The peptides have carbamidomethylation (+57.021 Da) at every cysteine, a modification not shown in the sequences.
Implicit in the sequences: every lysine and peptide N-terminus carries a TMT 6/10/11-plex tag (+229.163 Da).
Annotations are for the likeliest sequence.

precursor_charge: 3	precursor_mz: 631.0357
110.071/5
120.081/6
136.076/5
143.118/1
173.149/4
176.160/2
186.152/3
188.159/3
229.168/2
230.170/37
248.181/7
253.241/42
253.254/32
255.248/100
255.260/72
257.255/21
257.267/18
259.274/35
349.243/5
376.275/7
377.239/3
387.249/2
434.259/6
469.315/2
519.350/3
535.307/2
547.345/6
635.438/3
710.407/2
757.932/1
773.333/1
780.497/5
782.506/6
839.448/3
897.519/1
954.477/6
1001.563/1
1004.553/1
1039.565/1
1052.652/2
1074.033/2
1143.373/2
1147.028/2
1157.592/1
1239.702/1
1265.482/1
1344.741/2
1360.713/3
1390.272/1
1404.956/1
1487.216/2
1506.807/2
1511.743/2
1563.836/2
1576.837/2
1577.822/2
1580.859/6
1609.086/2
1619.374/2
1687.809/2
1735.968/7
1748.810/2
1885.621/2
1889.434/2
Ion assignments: y1 (376.275), y4(2+) (469.315), y5 (1052.652), y7 (1344.741), y9(2+) (757.932), b1 (377.239), b2 (434.259), b3 (547.345), b4 (710.407), b5 (839.448), b6 (954.477), a1 (349.243), a3 (519.350), F immonium (120.081), Y immonium (136.076), intact tag (230.170)
Candidate: FGIYEDFGKK (confidence 0.90)
Modified residues: only the fixed ones; Elemental formula: C82[13C]12H142N15[15N]3O22; Mass error: -0.4 ppm; Matched intensity: 19%; Backbone bonds with an ion: 7 of 9; Residues the ladder does not order: F7-K9

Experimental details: Sample from Mytilus galloprovincialis. The sample: material: oocytes; multiplexed conditions: seawater control, DMSO 1.5 M, ethylene glycol 1.5 M, each cryoprotectant with flash freezing or monitored slow freezing; fraction: 7. Protein cleavage by trypsin. MS instrument: LTQ Orbitrap Elite.